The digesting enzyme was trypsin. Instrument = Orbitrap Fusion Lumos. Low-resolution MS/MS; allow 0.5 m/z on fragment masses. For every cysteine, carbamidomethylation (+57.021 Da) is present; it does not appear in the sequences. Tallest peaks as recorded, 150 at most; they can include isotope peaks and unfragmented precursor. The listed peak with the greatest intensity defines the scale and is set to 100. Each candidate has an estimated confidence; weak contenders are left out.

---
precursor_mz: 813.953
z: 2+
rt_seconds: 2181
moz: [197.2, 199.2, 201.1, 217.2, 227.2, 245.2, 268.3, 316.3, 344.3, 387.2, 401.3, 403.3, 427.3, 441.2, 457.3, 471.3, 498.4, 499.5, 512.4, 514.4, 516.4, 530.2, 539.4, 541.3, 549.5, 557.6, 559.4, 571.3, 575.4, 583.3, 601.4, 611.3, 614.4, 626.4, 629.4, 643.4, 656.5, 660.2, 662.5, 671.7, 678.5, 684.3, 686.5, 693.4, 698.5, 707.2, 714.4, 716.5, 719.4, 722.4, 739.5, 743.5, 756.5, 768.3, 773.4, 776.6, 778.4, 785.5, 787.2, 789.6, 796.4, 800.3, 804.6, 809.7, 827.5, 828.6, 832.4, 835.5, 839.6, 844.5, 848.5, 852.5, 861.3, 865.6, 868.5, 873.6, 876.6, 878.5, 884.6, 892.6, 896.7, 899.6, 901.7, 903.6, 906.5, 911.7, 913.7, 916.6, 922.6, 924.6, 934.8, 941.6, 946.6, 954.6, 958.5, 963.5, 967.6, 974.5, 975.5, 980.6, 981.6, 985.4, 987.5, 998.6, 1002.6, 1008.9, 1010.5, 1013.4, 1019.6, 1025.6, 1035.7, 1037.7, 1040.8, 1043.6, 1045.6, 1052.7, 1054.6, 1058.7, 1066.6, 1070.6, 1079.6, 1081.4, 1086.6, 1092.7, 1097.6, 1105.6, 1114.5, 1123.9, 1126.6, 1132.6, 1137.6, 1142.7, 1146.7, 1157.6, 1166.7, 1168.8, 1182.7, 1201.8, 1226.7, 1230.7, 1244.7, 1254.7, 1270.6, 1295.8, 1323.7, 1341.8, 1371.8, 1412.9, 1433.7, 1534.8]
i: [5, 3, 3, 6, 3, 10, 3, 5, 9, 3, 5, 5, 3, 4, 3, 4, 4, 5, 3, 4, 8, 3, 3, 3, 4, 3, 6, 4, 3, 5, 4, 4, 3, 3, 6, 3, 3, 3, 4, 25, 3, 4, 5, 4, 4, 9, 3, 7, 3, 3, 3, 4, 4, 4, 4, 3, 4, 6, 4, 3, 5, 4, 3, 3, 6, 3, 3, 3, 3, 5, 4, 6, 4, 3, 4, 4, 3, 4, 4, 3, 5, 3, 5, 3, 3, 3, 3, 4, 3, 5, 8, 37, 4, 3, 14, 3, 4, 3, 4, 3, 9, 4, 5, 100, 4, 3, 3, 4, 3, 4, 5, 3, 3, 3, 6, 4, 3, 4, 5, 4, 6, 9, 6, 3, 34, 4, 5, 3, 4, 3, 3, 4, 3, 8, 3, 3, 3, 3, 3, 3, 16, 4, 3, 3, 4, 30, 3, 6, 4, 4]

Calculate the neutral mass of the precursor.
1625.891 Da = 2 × (m/z − 1.00728).

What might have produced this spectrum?
- LTAPFVGPQSILNNR	0.99

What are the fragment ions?
- y9, 998.6
- y8, 941.6
- y10, 1097.6
- y12, 1341.8
- y12^2, 671.7
- y11, 1244.7
- b10-NH3 or y9-NH3, 981.6
- y13^2, 707.2
- y4, 516.4
- y6, 716.5
- y7-NH3, 827.5
- y10-H2O, 1079.6
- y3, 403.3
- y8-NH3, 924.6
- y7, 844.5
- b2-H2O, 197.2
- b7, 686.5
- a6, 601.4
- b5-H2O, 512.4
- y11-H2O, 1226.7
- b3-H2O, 268.3
- b5, 530.2
- y7-NH3+i, 828.6

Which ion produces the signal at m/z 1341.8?
The ion at m/z 1341.8 is y12, corresponding to the last 12 residues (PFVGPQSILNNR), charge 1+.